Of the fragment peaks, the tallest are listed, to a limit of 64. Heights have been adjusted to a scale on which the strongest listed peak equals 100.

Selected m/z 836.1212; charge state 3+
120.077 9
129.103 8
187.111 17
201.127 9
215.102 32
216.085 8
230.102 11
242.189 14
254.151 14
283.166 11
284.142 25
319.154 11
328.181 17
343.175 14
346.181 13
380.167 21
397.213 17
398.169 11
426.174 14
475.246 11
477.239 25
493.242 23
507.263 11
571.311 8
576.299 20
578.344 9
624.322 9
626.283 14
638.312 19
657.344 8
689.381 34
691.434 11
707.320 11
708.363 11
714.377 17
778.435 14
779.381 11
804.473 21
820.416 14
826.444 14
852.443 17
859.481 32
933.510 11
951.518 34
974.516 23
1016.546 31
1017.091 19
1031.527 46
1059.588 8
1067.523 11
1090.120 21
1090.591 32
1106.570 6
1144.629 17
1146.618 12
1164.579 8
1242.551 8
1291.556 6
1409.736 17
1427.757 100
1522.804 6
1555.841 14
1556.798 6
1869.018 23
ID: DVIFYSILKPWLGDGLLVSAGDK
Posterior probability: 99%
Formula: C119H184N26O33
Precursor error: -4.0 ppm
Bond coverage: 13 of 22
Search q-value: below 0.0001
Precursor neutral mass: 2505.342 Da
Identified fragments: y1-H2O 129.103; a2 187.111; b2 215.102; b3 328.181; internal FYS 398.169; b4 475.246; y5 477.239; y11-H2O(2+) 507.263; y6 576.299; b5 638.312; y13-NH3(2+) 657.344; y7 689.381; y14(2+) 714.377; y15(2+) 778.435; b7-H2O 820.416; y16-NH3(2+) 826.444; y9 859.481; b8-H2O 933.510; b8 951.518; y10 974.516; y19(2+) 1016.546; y11 1031.527; y12 1144.629; y21(2+) 1146.618; y14-H2O 1409.736; y14 1427.757; y15 1555.841; y18 1869.018

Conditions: Cleaved with trypsin.